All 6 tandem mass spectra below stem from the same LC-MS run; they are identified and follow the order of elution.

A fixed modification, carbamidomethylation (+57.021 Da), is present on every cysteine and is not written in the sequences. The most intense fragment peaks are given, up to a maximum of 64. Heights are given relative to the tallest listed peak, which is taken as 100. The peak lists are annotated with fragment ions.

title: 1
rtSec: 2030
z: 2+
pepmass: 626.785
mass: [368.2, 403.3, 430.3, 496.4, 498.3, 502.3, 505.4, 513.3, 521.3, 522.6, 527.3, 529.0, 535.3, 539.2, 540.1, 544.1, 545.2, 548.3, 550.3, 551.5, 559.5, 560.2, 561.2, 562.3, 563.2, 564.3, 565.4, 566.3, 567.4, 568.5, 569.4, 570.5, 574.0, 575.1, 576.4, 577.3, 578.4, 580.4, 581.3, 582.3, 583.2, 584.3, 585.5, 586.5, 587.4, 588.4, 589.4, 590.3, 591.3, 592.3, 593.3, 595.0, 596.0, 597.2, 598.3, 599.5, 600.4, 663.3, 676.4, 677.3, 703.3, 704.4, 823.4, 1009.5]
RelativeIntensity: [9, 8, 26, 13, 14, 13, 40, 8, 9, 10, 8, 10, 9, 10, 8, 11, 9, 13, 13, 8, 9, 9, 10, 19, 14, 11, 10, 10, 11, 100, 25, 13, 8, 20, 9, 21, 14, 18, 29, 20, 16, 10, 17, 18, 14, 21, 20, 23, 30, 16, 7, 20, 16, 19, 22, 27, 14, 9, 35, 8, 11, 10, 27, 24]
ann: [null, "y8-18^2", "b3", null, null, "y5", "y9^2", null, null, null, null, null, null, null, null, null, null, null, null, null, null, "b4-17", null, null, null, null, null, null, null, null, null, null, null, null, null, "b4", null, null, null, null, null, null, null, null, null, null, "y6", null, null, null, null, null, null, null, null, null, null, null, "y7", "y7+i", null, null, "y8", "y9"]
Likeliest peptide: NEWM(+15.99)SSGQGLK 99%
PTMs: oxidation on M4
Organism: Trypanosoma cruzi

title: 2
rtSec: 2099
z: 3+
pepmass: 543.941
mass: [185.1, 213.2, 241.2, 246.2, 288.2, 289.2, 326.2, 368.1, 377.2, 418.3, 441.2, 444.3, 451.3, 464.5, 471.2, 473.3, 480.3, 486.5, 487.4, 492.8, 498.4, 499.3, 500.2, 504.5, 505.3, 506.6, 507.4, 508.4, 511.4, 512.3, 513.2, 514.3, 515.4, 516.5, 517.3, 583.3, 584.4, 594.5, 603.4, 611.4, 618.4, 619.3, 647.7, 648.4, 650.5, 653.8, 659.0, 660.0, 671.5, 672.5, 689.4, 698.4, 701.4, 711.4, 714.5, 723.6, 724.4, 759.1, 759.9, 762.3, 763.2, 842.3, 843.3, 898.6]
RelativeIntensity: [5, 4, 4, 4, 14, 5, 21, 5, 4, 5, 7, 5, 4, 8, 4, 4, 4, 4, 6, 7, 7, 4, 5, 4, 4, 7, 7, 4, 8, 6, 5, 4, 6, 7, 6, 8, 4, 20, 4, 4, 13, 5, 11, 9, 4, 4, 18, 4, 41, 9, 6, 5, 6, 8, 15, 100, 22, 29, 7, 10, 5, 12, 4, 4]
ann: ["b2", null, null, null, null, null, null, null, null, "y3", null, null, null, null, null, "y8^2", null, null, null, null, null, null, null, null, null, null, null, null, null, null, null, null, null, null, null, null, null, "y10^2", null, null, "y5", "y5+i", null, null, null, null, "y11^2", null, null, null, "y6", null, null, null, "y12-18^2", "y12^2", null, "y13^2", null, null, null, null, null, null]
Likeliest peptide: LAEELEQKAAENER 99%
PTMs: none

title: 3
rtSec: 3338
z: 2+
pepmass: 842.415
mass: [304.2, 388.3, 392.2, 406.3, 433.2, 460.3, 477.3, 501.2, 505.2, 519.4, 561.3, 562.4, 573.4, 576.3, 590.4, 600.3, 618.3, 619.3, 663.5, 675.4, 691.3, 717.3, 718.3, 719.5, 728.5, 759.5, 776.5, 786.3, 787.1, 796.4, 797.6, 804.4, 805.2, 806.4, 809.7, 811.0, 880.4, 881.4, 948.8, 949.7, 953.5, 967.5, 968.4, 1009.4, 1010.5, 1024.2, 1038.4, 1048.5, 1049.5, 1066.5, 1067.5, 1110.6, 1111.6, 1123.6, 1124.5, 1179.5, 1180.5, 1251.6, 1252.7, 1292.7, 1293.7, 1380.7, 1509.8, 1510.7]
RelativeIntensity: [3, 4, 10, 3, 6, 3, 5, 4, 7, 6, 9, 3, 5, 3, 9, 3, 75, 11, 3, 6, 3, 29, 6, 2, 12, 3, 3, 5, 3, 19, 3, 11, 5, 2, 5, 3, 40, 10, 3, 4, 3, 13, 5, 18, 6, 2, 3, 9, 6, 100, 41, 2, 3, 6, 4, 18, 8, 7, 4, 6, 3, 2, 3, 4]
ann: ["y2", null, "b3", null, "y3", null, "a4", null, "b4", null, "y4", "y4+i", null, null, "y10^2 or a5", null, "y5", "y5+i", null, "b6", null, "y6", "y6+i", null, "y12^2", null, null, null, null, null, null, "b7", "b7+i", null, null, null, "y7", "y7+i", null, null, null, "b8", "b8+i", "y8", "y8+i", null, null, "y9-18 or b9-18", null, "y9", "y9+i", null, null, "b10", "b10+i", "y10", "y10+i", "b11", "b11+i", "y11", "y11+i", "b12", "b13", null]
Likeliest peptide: VEYLLGEYVGQEER 99%
PTMs: none

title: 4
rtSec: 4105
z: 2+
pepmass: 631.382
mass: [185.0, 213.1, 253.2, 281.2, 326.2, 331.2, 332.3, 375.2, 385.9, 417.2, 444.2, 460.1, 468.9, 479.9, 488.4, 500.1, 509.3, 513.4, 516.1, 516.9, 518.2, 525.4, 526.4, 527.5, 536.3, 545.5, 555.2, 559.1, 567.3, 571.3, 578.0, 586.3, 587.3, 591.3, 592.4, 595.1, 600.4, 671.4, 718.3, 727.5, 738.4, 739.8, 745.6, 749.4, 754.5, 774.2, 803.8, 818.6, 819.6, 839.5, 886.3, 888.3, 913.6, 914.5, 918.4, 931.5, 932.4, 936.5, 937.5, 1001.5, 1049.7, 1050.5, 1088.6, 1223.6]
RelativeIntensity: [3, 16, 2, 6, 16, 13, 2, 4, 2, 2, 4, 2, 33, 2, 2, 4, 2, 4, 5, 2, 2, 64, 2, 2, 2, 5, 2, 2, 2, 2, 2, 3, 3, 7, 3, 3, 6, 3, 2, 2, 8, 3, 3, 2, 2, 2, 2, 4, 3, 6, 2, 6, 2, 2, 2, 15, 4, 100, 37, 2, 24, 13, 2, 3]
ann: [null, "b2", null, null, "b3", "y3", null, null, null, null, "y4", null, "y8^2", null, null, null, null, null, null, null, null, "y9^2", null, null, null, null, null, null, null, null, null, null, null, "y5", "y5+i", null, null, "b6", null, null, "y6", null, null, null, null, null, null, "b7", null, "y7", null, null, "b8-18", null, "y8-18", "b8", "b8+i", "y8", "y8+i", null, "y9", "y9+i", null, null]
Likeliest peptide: VLLPTFFIPSK 99%
PTMs: none
Organism: Trypanosoma cruzi

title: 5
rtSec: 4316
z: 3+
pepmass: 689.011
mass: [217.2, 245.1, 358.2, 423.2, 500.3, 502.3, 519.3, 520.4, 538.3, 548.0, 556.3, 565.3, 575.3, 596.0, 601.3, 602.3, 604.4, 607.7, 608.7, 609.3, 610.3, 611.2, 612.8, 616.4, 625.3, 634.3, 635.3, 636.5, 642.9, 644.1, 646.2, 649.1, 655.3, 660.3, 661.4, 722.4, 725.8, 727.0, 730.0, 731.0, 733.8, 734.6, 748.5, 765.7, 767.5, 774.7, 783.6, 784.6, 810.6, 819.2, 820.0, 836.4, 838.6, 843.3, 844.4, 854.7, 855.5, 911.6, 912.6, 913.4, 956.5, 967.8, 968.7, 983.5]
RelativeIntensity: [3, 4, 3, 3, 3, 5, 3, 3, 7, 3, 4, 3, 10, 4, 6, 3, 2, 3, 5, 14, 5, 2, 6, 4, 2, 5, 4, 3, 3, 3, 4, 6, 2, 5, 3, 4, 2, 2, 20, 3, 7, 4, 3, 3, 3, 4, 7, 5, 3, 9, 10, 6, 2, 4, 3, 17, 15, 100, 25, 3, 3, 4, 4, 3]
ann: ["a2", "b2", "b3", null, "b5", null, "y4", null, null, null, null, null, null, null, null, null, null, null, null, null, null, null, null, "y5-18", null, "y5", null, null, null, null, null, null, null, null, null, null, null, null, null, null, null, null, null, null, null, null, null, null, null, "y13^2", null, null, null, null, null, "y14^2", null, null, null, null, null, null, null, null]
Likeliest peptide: MILAADEMKEWLDIVCK 99%
PTMs: only the fixed ones
Organism: Trypanosoma cruzi

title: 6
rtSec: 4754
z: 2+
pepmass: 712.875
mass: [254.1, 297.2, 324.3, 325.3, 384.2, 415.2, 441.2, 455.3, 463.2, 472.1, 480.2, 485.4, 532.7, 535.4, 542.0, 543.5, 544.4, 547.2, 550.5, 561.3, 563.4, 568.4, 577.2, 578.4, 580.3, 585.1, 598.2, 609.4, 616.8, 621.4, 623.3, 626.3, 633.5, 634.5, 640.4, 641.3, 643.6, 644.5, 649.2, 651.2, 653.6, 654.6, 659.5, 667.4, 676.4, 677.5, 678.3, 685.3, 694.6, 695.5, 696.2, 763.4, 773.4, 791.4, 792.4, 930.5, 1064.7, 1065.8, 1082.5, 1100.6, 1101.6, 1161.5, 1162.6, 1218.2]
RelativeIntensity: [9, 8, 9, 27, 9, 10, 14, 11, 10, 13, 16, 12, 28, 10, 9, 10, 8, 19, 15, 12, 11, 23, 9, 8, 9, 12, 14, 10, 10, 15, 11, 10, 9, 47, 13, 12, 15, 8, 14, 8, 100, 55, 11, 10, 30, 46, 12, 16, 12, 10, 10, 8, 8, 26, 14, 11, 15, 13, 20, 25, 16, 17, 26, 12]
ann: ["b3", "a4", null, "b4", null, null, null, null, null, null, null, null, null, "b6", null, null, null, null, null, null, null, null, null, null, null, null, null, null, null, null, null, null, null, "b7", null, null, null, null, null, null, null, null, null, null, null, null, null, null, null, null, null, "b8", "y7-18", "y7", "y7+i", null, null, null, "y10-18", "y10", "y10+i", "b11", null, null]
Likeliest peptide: (-17.03)-QAAAPLVEWLVGST 99%
PTMs: cyclisation to pyroglutamate on the N-terminus
Organism: Trypanosoma cruzi

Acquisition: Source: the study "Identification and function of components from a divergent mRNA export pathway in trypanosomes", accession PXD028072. Sample origin: Trypanosoma cruzi Dm28c. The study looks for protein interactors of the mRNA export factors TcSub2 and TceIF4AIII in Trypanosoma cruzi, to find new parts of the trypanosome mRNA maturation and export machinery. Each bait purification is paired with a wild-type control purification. Conditions of this sample: strain: Dm28c; genotype: wild type. The sample was digested using trypsin. Tandem mass spectra were obtained on LTQ Orbitrap XL ETD. Expect fragment mass errors of up to 0.5 m/z.